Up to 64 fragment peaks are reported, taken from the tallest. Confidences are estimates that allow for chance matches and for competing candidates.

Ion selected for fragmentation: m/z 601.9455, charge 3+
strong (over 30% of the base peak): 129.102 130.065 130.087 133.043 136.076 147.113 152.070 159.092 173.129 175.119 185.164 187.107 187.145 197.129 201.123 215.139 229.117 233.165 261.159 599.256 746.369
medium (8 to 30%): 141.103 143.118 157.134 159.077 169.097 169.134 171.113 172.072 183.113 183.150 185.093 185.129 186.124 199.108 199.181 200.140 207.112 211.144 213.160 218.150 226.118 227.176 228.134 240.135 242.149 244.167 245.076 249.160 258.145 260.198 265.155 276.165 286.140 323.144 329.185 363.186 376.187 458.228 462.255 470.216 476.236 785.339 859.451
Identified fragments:
147.11 → y1+
218.15 → y2+
476.24 → y4+
746.37 → y7+
859.45 → y8+
323.14 → b3+
470.22 → b4+
599.26 → b5+
785.34 → b6+
129.10 → y1-H2O+
130.09 → y1-NH3+
200.14 → y2-H2O+
201.12 → y2-NH3+
329.19 → y3-H2O+
458.23 → y4-H2O+
133.04 → immonium C(cam)
159.09 → immonium W
Best match: NAHFEWC(+57.02)LGNVEEAK
Confidence: 0.99
Close rivals: nothing close
Mods: carbamidomethylation on C7
Calculated mass: 1802.8046 Da
Precursor mass error: +5.6 ppm
Share of listed intensity explained: 34%
Backbone bonds with an ion: 9 of 14
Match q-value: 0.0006
Protein's organism: Caenorhabditis elegans

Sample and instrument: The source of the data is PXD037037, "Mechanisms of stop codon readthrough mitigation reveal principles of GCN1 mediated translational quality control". The study's record names Caenorhabditis elegans and Homo sapiens. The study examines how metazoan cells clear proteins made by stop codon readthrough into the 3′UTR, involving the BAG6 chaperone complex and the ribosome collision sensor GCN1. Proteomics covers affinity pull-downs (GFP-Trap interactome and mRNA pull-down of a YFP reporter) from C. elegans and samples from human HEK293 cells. Protease used: trypsin. The peptide ions were fragmented by HCD; the mass spectrometer was Q Exactive HF.